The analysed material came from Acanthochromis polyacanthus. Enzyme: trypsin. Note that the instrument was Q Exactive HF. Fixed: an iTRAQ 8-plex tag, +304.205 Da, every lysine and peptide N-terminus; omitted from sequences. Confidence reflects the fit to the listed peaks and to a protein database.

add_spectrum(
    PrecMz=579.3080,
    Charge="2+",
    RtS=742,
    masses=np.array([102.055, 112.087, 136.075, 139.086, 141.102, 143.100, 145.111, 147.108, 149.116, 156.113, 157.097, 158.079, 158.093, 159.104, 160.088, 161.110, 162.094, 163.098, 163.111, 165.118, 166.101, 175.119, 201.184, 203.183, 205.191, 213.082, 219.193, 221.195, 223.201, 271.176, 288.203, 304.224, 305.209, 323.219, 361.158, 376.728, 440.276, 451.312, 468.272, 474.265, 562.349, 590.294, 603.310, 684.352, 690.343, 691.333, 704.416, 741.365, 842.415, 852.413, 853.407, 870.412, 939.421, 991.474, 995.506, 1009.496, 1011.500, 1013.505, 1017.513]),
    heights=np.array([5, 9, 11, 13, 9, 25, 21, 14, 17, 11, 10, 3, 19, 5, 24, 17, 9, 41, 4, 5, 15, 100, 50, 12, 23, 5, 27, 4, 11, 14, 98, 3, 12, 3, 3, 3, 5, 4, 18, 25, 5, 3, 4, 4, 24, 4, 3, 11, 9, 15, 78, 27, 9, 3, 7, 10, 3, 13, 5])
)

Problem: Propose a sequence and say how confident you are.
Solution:
#1 YSEGEIR, probability 99%

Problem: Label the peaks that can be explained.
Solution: 102.06: Imm-E, 112.09: Imm-R-NH3, 136.08: Imm-Y, 158.09: y1-NH3, 175.12: y1, 271.18: y2-NH3, 288.20: y2, 440.28: a1, 468.27: b1, 474.27: y4, 603.31: y5, 684.35: b3, 690.34: y6, 741.37: b4, 842.42: a5, 852.41: b5-H2O, 870.41: b5

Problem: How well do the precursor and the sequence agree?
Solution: Theory gives m/z 579.3088; the error is then -1.4 ppm.